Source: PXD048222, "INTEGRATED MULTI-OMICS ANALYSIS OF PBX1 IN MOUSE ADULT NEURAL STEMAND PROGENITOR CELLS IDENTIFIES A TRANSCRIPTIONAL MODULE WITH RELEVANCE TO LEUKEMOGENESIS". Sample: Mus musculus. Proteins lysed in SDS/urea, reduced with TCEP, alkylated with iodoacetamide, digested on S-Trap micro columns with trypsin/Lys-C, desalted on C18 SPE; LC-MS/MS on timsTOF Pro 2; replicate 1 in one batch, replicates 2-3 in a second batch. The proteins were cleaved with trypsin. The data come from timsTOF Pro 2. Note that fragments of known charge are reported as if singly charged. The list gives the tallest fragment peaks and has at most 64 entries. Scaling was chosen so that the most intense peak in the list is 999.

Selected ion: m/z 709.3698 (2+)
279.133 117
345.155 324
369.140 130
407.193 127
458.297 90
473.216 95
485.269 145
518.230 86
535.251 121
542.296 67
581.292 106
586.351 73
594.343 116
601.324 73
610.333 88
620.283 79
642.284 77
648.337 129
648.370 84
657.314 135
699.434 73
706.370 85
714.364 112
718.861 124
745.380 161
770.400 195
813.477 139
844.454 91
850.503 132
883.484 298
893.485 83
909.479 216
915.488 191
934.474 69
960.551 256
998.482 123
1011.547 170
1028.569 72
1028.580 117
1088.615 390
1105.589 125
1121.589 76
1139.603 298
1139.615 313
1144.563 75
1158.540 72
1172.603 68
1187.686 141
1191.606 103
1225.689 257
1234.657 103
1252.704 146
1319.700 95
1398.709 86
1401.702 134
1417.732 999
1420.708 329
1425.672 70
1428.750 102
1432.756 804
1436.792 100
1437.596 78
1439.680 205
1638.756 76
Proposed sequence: KQDIGDILQQIM(ox)
Confidence in the match: confident
PTMs: oxidation on M12; Chemical formula: C60H104N16O21S; Precursor mass error: -2.3 ppm
Annotated peaks:
279.133: y2
407.193: y3
485.269: b4
518.230: y4-17
535.251: y4
542.296: b5
648.337: y5
657.314: b6
770.400: b7
883.484: b8
1011.547: b9
1121.589: b10-18
1139.603: b10
1144.563: y10-17
1234.657: b11-18
1252.704: b11
1417.732: prec